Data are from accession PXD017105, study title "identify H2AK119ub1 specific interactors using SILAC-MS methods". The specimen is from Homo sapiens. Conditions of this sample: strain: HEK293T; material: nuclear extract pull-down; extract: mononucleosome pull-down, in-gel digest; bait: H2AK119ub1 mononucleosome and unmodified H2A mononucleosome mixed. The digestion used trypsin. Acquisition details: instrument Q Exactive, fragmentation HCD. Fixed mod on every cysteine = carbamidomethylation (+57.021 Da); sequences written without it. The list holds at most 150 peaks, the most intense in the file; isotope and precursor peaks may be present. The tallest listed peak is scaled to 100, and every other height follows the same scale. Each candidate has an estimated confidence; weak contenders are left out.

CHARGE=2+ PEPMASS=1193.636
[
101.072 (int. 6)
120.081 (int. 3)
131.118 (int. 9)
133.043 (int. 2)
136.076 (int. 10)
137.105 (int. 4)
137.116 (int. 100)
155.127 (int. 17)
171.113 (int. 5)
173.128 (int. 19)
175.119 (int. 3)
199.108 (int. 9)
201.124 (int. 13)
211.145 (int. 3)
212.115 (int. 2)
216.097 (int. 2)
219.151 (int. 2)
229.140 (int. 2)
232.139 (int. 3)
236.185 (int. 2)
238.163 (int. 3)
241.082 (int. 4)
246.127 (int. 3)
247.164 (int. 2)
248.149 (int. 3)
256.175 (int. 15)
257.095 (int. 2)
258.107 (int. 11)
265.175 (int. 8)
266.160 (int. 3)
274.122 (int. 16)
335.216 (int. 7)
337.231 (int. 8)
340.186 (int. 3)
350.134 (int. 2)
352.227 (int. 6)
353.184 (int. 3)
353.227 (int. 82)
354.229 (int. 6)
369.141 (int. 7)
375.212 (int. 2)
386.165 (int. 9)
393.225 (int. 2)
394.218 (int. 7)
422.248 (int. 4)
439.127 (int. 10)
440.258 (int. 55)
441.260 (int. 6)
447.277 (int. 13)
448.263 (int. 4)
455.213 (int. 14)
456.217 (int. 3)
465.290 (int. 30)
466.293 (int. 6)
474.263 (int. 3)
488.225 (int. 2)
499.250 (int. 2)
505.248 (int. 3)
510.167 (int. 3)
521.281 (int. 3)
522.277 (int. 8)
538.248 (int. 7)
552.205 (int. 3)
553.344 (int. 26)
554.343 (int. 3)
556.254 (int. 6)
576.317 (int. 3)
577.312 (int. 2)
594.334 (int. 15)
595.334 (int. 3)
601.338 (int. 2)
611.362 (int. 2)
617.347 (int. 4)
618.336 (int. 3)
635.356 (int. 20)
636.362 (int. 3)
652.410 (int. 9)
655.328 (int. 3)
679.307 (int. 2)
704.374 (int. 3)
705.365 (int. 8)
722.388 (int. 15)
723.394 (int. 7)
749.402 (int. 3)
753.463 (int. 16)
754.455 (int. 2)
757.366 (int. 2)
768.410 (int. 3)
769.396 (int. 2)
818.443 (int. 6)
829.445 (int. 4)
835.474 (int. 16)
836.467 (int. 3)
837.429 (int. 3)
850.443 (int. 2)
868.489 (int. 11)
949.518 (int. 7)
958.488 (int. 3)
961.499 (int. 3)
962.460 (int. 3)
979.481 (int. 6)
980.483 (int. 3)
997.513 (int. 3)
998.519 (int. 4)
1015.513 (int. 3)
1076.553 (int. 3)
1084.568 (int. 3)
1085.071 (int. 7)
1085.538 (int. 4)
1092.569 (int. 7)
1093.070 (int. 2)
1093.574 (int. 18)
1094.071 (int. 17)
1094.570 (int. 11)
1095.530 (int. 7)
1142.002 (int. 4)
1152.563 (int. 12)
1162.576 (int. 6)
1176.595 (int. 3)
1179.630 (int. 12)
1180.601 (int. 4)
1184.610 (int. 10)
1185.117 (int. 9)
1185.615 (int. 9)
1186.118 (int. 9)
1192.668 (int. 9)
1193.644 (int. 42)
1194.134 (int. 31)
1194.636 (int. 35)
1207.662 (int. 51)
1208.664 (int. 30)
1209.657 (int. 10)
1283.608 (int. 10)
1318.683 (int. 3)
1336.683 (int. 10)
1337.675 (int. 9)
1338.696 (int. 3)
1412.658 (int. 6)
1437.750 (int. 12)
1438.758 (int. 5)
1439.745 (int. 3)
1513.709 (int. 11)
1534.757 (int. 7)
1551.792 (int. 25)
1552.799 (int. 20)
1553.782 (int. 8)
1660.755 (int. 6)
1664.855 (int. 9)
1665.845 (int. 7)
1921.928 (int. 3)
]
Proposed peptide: TVK[Label:13C(6)15N(2)]QEQINTEPLEDTVLSPTK[Label:13C(6)15N(2)]
Probability correct: 0.99
Theoretical neutral mass: 2385.2610 Da
Intensity explained: 68%
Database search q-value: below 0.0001
Protein match: DNA-directed RNA polymerase I subunit RPA34 (POLR1G, O15446)
Residues: 268-288
Residues whose order the peaks leave open: T1-V2, P11-L12
Peak identities: [(155.127, "y1"), (256.175, "y2"), (353.227, "y3"), (440.258, "y4"), (553.344, "y5"), (652.410, "y6"), (753.463, "y7"), (868.489, "y8"), (997.513, "y9"), (1207.662, "y11"), (1336.683, "y12"), (1437.750, "y13"), (1551.792, "y14"), (1664.855, "y15"), (961.499, "y17++"), (1093.574, "y19++"), (201.124, "b2"), (337.231, "b3"), (465.290, "b4"), (594.334, "b5"), (722.388, "b6"), (835.474, "b7"), (949.518, "b8"), (137.116, "y1-H2O"), (238.163, "y2-H2O"), (335.216, "y3-H2O"), (422.248, "y4-H2O"), (1318.683, "y12-H2O"), (1534.757, "y14-NH3"), (1084.568, "y19-H2O++"), (1085.071, "y19-NH3++"), (447.277, "b4-H2O"), (448.263, "b4-NH3"), (576.317, "b5-H2O"), (577.312, "b5-NH3"), (704.374, "b6-H2O"), (705.365, "b6-NH3"), (818.443, "b7-NH3"), (1162.576, "b10-NH3"), (173.128, "a2"), (1184.610, "parent-H2O++"), (171.113, "internal-PT-CO"), (199.108, "internal-PT"), (211.145, "internal-PL"), (216.097, "internal-NT"), (236.185, "internal-VK[Label:13C(6)15N(2)]"), (258.107, "internal-QE"), (265.175, "internal-K[Label:13C(6)15N(2)]Q"), (340.186, "internal-EPL"), (386.165, "internal-QEQ"), (394.218, "internal-K[Label:13C(6)15N(2)]QE"), (455.213, "internal-PLED"), (499.250, "internal-QEQI"), (522.277, "internal-K[Label:13C(6)15N(2)]QEQ"), (655.328, "internal-PLEDTV"), (101.072, "Q immonium"), (354.229, "y3 M+1"), (441.260, "y4 M+1"), (456.217, "internal-PLED M+1"), (466.293, "b4 M+1"), (554.343, "y5 M+1"), (595.334, "b5 M+1"), (723.394, "b6 M+1"), (1094.071, "y19++ M+1"), (1094.570, "y19++ M+2"), (1185.117, "parent-H2O++ M+1"), (1185.615, "parent-H2O++ M+2"), (1186.118, "parent-H2O++ M+3"), (1208.664, "y11 M+1"), (1209.657, "y11 M+2"), (1337.675, "y12 M+1"), (1438.758, "y13 M+1"), (1552.799, "y14 M+1"), (1665.845, "y15 M+1")]